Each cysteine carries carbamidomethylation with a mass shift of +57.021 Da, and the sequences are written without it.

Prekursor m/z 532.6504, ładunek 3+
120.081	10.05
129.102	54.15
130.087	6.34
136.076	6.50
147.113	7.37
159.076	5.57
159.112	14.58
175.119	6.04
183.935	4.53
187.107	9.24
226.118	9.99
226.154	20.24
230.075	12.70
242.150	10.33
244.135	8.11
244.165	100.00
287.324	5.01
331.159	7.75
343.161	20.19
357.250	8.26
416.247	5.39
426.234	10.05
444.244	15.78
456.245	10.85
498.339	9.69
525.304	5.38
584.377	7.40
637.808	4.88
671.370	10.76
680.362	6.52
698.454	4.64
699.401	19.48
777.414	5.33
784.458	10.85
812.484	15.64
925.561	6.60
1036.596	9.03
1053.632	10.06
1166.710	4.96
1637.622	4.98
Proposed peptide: VSDKIQLIDNLLPK
P(correct): 99%
Alternative assignments: none close
Mods: none
Share of listed intensity explained: 79%
Neutral mass: 1594.929 Da
Fragment annotation: y(2) = 244.165, y(1)-18 = 129.102, y(2)-18 = 226.154, internal IDN = 343.161, y(6) = 699.401, internal SDKI = 444.244, y(7) = 812.484, a(2) = 159.112, internal DN = 230.075, b(7) = 784.458, internal LIDN = 456.245, b(6) = 671.370, internal IQ = 242.150, y(9) = 1053.632, b(2) = 187.107, y(9)-17 = 1036.596, y(3) = 357.250, internal SDK = 331.159, y(5) = 584.377, y(1) = 147.113, y(8) = 925.561, y(1)-17 = 130.087, b(5)-18 = 525.304, y(10) = 1166.710

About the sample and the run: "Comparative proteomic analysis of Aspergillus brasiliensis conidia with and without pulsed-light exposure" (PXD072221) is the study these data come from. Material from Aspergillus brasiliensis CBS 101740 was analysed. The sample: strain: CBS 101740; material: conidia; treatment: pulsed light; dose: 1.24 J/cm2. The peptides result from digestion with trypsin. Data acquired on Q Exactive HF.